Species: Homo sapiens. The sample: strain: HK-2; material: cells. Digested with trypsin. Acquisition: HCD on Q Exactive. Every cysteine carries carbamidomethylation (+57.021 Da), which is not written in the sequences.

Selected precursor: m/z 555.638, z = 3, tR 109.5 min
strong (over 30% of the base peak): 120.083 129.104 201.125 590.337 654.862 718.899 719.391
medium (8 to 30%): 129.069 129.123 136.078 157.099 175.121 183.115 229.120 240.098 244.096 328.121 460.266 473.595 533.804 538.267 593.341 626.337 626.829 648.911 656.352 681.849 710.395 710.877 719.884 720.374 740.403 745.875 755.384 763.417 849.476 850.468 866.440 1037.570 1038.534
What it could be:
1. DLQELFRPFGSISR [very likely]
Mods: none
Elemental formula: C75H117N21O22
Theoretical neutral mass: 1663.8682 Da
Share of listed intensity explained: 40%
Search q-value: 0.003
Organism: Homo sapiens
Marked peaks: F immonium 120.083, y1 175.121, a2 201.125, b2 229.120, y8(2+) 460.266, y9(2+) 533.804, y10(2+) 590.337, y11(2+) 654.862, y12(2+) 718.899, b13(2+) 745.875, y7 763.417